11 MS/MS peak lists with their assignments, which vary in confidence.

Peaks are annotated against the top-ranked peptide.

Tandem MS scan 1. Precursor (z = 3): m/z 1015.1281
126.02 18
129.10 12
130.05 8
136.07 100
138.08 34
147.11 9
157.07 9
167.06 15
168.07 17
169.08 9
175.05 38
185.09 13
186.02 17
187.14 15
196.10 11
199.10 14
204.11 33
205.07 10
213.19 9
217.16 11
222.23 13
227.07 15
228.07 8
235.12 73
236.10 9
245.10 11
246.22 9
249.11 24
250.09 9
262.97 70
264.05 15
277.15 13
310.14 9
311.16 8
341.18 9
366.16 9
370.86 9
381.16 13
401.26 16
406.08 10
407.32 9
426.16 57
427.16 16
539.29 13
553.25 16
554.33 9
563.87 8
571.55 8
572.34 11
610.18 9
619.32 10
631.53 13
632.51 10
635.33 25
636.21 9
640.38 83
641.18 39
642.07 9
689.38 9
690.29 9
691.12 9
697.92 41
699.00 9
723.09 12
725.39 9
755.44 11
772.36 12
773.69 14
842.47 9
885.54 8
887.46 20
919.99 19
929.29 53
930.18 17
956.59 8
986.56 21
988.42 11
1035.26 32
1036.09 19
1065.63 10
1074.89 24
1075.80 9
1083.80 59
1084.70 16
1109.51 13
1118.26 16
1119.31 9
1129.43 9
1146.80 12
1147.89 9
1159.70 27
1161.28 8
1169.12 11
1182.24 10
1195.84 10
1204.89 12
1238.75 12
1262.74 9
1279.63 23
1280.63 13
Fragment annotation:
136.07,Y immonium
157.07,y1-H2O
175.05,y1
235.12,a2
245.10,b2-H2O
262.97,b2
401.26,y3
426.16,b3
427.16,b3 13C
539.29,b4
610.18,b5
635.33,y5
636.21,y5 13C
640.38,y10++
697.92,y11++
755.44,y12++
885.54,y14++
929.29,y15++
986.56,y16++
1035.26,y17++
1083.80,y18++
1279.63,y10
1280.63,y10 13C
Proposed peptides: {"DFYLATS(ph)PPDSFLDDHHLTRPHPER": "good, 90%", "DFYLAT(ph)SPPDSFLDDHHLTRPHPER": "speculative, 10%"}
Positional isomers that this scan does not fully resolve.
Monoisotopic mass: 3042.3661 Da; Matched intensity: 44%; Protein match: 5'-AMP-activated protein kinase catalytic subunit alpha-1 (Prkaa1, Q5EG47); Location: 350-374

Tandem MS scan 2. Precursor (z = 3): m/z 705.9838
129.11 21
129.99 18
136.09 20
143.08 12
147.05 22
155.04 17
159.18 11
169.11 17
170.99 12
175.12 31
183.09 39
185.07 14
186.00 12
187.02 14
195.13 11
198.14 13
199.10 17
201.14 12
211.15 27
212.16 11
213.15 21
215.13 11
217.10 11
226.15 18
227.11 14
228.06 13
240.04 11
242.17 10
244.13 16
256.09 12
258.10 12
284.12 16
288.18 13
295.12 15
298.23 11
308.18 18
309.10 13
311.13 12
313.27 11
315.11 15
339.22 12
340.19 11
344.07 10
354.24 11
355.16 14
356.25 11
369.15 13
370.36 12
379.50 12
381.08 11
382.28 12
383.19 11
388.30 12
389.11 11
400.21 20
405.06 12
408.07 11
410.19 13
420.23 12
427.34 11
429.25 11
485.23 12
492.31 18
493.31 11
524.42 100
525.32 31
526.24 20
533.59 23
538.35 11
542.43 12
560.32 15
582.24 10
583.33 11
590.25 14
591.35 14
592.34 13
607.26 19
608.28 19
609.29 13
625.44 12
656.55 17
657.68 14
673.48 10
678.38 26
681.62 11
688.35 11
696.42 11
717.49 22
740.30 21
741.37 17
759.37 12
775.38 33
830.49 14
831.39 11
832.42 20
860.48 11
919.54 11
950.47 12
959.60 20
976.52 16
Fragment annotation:
175.12,y1
258.10,b3
288.18,y2-H2O
315.11,b4
485.23,b6
492.31,y4
538.35,b7-H2O
590.25,y5-NH3 or b14-H2O++
607.26,y5
678.38,y6
696.42,b9-H3PO4 or y15-H3PO4++
775.38,y7
832.42,y8
919.54,y9
976.52,y10
Proposed peptides: {"SGLGLGAAS(ph)ASTSGSGPADSVMR": "speculative, 35%", "SGLGLGAASAS(ph)TSGSGPADSVMR": "speculative, 25%", "SGLGLGAASASTS(ph)GSGPADSVMR": "speculative, 20%", "SGLGLGAASAST(ph)SGSGPADSVMR": "speculative, 15%"}
Positional isomers that this scan does not fully resolve.
Protein match: Microtubule-associated protein 6 (Map6, Q7TSJ2); Location: 98-120

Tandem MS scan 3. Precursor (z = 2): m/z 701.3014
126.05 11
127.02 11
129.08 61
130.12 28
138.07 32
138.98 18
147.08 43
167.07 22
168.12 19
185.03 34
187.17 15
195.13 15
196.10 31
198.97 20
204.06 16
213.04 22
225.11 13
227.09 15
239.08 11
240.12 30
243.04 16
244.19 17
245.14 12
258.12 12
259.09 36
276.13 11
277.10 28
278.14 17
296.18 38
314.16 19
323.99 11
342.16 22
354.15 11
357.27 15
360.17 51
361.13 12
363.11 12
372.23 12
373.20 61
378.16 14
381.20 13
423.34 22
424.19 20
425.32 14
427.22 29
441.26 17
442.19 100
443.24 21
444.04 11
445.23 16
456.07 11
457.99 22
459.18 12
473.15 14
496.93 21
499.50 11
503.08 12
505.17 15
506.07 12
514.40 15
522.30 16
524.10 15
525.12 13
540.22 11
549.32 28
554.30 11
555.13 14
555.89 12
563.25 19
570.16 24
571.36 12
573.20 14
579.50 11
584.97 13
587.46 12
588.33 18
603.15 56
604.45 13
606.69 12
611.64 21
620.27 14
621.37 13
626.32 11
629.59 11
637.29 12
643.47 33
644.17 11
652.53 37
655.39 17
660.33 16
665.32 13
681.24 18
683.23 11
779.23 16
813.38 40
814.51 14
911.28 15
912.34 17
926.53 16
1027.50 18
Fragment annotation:
129.08,y1-H2O
147.08,y1
259.09,b2-H2O
276.13,y2
277.10,b2
360.17,b3-H2O
361.13,b3-H2O 13C
373.20,y3
378.16,b3
442.19,y4-H3PO4
443.24,y4-H3PO4 13C
473.15,b4-H2O
540.22,y4
652.53,prec-H3PO4++
813.38,y7-H3PO4
814.51,y7-H3PO4 13C
911.28,y7
926.53,y8-H3PO4
1027.50,y9-H3PO4
Proposed peptides: {"EM(ox)TLDQKS(ph)PEK": "firm, 99%"}
Monoisotopic mass: 1400.5895 Da; Matched intensity: 30%; Protein match: Microtubule-associated protein 1A (Map1a, Q9QYR6); Location: 1573-1583

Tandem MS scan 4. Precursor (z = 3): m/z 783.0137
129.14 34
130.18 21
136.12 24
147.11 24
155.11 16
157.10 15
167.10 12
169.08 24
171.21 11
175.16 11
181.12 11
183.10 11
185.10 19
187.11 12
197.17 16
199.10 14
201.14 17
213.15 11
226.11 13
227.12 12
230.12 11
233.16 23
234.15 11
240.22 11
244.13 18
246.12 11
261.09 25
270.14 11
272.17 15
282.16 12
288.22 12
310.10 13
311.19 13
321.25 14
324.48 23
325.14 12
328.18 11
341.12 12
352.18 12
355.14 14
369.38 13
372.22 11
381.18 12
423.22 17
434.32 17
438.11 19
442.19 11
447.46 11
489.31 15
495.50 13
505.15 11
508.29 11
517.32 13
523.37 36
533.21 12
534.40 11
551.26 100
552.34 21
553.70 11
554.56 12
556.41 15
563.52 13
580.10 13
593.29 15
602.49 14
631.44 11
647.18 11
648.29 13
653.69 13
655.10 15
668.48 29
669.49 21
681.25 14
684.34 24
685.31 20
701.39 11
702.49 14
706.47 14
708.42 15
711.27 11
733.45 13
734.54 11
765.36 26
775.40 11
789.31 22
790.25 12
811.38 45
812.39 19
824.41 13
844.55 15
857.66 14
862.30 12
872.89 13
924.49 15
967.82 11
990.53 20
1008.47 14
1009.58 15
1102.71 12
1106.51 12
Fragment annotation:
129.14,y1-H2O
136.12,Y immonium
147.11,y1
234.15,y2
321.25,y3
381.18,b3
434.32,y4
438.11,b4
523.37,a5
533.21,b5-H2O
551.26,b5
552.34,b5 13C
553.70,y10++
648.29,b6
668.48,y6
811.38,b7
812.39,b7 13C
824.41,y8-H3PO4
924.49,b8
1008.47,b19-H3PO4++ or y10-H3PO4
1009.58,y9
1106.51,y10
Proposed peptides: {"HQDGLPYIDDSPSSS(ph)PHLSSK": "good, 90%", "HQDGLPYIDDSPSS(ph)SPHLSSK": "speculative, 10%"}
Positional isomers that this scan does not fully resolve.
Monoisotopic mass: 2346.0165 Da; Matched intensity: 32%; Protein match: Breakpoint cluster region protein (Bcr, Q6PAJ1); Location: 451-471

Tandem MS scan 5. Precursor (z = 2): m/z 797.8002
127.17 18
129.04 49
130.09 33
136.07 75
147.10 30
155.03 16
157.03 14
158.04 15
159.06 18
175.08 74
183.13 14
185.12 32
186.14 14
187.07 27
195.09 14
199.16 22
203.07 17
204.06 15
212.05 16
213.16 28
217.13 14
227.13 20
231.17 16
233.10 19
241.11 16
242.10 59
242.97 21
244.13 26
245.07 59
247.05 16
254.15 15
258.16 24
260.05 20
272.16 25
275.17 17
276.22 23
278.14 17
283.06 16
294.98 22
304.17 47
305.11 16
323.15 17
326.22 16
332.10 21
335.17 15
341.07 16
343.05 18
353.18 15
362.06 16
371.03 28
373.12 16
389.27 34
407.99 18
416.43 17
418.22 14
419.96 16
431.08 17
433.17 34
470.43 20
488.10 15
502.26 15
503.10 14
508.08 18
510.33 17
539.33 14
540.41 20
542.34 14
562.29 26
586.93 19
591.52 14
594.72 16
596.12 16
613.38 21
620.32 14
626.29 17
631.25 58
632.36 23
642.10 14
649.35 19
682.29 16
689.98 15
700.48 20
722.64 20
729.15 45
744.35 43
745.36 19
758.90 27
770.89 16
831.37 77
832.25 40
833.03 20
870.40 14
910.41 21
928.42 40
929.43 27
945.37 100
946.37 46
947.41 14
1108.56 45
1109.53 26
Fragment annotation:
127.17,b2-H2O
136.07,Y immonium
157.03,y1-H2O
158.04,y1-NH3
175.08,y1
242.10,b3-H2O
260.05,b3
304.17,y2
371.03,b4-H2O
389.27,b4
433.17,y3
562.29,y4
631.25,y5-H3PO4
632.36,y5-H3PO4 13C
729.15,y5
744.35,y6-H3PO4
745.36,y6-H3PO4 13C
831.37,y7-H3PO4
832.25,y7-H3PO4 13C
945.37,y8-H3PO4
946.37,y8-H3PO4 13C
1108.56,y9-H3PO4
1109.53,y9-H3PO4 13C
Proposed peptides: {"GSDEYNSLS(ph)EEER": "good, 90%", "GSDEYNS(ph)LSEEER": "speculative, 5%"}
Positional isomers that this scan does not fully resolve.
Monoisotopic mass: 1593.5832 Da; Matched intensity: 39%; Protein match: Probable RNA polymerase II nuclear localization protein SLC7A6OS (Slc7a6os, Q7TPE5); Location: 265-277

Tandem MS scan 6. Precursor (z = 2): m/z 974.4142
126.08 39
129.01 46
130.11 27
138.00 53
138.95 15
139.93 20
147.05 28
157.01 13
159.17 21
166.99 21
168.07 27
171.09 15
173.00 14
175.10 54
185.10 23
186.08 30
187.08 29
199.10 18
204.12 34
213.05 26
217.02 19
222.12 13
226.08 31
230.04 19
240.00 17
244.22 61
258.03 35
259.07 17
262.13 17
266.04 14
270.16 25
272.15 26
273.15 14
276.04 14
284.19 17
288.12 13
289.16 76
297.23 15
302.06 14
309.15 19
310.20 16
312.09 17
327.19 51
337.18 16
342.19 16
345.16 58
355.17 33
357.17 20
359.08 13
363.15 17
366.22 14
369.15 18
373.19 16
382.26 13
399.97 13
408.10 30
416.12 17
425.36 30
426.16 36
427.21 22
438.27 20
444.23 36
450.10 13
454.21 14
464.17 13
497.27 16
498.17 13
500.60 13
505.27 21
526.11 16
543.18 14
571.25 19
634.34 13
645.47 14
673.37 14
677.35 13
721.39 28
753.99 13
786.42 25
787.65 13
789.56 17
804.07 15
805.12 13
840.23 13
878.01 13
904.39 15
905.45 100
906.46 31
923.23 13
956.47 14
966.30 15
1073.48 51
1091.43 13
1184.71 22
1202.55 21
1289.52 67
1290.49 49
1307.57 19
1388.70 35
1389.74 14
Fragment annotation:
147.05,a2
157.01,b2-H2O or y1-H2O
175.10,y1 or b2
258.03,b3-H2O
272.15,y2-NH3
276.04,b3
289.16,y2
345.16,b4-H2O
363.15,b4
444.23,b5-H2O
505.27,y4
543.18,b6-H2O
634.34,y5
721.39,y6
905.45,y8
906.46,y8 13C
1073.48,y10-H3PO4
1202.55,y11-H3PO4
1289.52,y12-H3PO4
1290.49,y12-H3PO4 13C
1388.70,y13-H3PO4
1389.74,y13-H3PO4 13C
Proposed peptides: {"SSTSVVSEVS(ph)PSSETDNR": "fair, 70%", "SSTSVVS(ph)EVSPSSETDNR": "speculative, 20%"}
Positional isomers that this scan does not fully resolve.
Protein match: Golgin subfamily A member 3 (Golga3, P55937); Location: 276-293

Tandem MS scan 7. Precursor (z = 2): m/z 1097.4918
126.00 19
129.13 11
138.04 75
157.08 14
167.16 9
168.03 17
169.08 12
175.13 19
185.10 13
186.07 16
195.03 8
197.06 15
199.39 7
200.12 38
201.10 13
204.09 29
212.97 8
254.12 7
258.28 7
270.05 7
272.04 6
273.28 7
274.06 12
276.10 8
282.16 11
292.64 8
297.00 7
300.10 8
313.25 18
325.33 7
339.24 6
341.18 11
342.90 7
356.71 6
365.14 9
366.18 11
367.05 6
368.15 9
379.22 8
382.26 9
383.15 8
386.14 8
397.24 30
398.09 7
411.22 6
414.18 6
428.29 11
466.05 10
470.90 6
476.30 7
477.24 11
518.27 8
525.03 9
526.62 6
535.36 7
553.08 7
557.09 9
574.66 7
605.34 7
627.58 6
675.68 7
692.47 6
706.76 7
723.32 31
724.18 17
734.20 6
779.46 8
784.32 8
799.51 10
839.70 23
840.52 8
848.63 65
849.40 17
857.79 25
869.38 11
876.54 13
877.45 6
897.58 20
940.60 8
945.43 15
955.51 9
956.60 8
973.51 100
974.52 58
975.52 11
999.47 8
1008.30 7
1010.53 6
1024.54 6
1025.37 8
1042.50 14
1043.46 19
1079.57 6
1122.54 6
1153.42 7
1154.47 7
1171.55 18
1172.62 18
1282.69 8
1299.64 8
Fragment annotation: none made
Proposed peptides: not identified

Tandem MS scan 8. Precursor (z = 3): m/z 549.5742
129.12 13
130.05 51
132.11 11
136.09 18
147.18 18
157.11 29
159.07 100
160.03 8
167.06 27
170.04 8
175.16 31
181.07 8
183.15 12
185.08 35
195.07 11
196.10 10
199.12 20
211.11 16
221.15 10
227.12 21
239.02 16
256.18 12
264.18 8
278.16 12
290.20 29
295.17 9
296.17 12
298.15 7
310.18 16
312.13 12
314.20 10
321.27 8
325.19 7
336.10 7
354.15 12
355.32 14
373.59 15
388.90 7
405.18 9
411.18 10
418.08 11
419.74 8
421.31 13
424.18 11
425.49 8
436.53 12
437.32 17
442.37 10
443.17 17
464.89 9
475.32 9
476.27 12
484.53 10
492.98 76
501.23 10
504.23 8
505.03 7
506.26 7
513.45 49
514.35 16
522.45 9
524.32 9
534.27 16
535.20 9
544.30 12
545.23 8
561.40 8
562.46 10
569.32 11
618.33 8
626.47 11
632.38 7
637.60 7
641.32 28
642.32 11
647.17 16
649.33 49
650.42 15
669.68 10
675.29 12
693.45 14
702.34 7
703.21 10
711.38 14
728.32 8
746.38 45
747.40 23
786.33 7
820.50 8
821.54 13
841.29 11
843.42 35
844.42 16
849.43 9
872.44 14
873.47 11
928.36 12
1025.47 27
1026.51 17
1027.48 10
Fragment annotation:
175.16,y1
183.15,a2
211.11,b2
298.15,b3
312.13,y2
321.27,y5++
443.17,y3
513.45,y9-H3PO4++ or y8++
524.32,b5
544.30,y4
562.46,y9++
641.32,y5
642.32,y5 13C
675.29,y11++
Proposed peptides: {"LPSPEPSMS(ph)PTMHR": "good, 90%", "LPSPEPS(ph)MSPTMHR": "speculative, 10%"}
Positional isomers that this scan does not fully resolve.
Monoisotopic mass: 1645.6994 Da; Matched intensity: 15%; Protein match: Centriolar coiled-coil protein of 110 kDa (Ccp110, Q7TSH4); Location: 362-375

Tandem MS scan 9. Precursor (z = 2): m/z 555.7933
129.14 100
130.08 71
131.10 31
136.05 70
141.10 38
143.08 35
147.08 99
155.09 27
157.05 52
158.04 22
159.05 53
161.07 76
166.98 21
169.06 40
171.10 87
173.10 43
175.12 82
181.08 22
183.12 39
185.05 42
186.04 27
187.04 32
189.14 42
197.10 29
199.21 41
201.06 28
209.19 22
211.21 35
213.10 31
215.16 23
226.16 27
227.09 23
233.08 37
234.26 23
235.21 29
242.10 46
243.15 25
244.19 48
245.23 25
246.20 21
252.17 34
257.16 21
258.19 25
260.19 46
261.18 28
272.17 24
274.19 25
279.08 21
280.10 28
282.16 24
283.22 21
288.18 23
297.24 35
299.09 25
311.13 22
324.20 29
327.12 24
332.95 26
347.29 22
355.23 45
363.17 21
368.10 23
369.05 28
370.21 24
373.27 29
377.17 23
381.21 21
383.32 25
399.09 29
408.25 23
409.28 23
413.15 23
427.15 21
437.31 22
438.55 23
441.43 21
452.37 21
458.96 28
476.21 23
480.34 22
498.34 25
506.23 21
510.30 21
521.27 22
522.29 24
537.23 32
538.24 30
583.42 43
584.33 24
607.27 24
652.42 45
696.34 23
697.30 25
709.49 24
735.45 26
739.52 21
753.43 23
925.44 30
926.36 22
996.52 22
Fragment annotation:
129.14,y1-H2O
147.08,y1
161.07,a2
171.10,b2-H2O
189.14,b2
242.10,b3-H2O or y2-H2O
260.19,y2
355.23,y3-H2O
373.27,y3
583.42,y5
652.42,y6-H3PO4
753.43,b8-H3PO4 or y7-H3PO4
Proposed peptides: {"TSATS(ph)PIILK": "good, 90%"}
Monoisotopic mass: 1109.5733 Da; Matched intensity: 21%; Protein match: Catenin alpha-2 (Ctnna2, Q61301); Location: 2-11

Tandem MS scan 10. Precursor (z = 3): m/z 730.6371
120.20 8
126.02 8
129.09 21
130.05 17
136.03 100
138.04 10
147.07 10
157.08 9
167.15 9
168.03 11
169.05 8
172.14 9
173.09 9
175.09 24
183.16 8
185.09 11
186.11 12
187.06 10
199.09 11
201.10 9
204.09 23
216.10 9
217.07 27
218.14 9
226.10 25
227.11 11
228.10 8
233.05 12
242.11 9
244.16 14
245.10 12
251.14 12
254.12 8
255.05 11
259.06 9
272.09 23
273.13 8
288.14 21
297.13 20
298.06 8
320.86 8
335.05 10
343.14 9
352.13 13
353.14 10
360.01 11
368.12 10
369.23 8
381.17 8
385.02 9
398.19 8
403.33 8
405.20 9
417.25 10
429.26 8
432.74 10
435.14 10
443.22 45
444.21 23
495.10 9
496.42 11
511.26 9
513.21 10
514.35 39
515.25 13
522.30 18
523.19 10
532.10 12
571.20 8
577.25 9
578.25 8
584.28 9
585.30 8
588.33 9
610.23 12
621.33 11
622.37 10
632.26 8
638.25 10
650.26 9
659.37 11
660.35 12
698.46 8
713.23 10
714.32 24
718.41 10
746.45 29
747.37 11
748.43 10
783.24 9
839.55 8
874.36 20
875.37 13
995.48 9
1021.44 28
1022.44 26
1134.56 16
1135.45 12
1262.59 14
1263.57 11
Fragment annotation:
120.20,F immonium
136.03,Y immonium
157.08,y1-H2O
175.09,y1
233.05,b2-H2O
251.14,b2
254.12,y2-H2O
272.09,y2
398.19,b3
435.14,y3
513.21,b4
522.30,y4
659.37,y5
746.45,y6
747.37,y6 13C
839.55,y14++
874.36,y7
875.37,y7 13C
1021.44,y8
1134.56,y9
1135.45,y9 13C
1262.59,y11
1263.57,y11 13C
Proposed peptides: {"YSFDGDY(ph)GALFQSHSYPR": "fair, 80%", "YS(ph)FDGDYGALFQSHSYPR": "speculative, 15%"}
Positional isomers that this scan does not fully resolve.
Protein match: Leucine-rich repeat and fibronectin type III domain-containing protein 1 (Lrfn1, Q2WF71); Location: 699-716

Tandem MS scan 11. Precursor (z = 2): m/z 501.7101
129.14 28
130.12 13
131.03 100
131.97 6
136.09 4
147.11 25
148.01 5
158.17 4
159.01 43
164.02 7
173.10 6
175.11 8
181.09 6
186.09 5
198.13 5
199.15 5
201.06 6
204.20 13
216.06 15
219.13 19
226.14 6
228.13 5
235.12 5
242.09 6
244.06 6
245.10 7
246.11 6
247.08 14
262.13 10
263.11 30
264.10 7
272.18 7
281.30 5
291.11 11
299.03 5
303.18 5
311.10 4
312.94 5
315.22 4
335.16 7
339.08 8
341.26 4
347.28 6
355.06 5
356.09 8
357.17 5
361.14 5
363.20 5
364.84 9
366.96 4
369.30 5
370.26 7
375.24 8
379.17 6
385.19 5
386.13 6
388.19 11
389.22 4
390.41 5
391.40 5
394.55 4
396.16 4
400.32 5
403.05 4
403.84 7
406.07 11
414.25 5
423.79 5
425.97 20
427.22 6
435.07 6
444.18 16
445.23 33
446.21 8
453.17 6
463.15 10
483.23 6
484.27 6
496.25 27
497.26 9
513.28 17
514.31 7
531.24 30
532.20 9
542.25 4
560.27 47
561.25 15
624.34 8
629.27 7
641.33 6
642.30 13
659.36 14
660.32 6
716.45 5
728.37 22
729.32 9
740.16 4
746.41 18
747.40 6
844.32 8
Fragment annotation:
129.14,y1-H2O
131.03,a2
147.11,y1
159.01,b2
228.13,b3-H2O
262.13,y2
356.09,b4-H2O
375.24,y3
444.18,y4-H3PO4 or b5-NH3
531.24,y5-H3PO4
532.20,y5-H3PO4 13C
542.25,y4
629.27,y5
659.36,y6-H3PO4
660.32,y6-H3PO4 13C
746.41,y7-H3PO4
747.40,y7-H3PO4 13C
844.32,y7
Proposed peptides: {"SASQSS(ph)LDK": "good, 85%", "SASQS(ph)SLDK": "speculative, 10%"}
Positional isomers that this scan does not fully resolve.
Monoisotopic mass: 1001.4067 Da; Matched intensity: 33%; Protein match: C-Jun-amino-terminal kinase-interacting protein 4 (Spag9, Q58A65); Location: 728-736

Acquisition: Species: Mus musculus. Instrument of acquisition: Orbitrap Fusion Lumos. Fragments were measured at unit resolution, so match them within 0.5 m/z.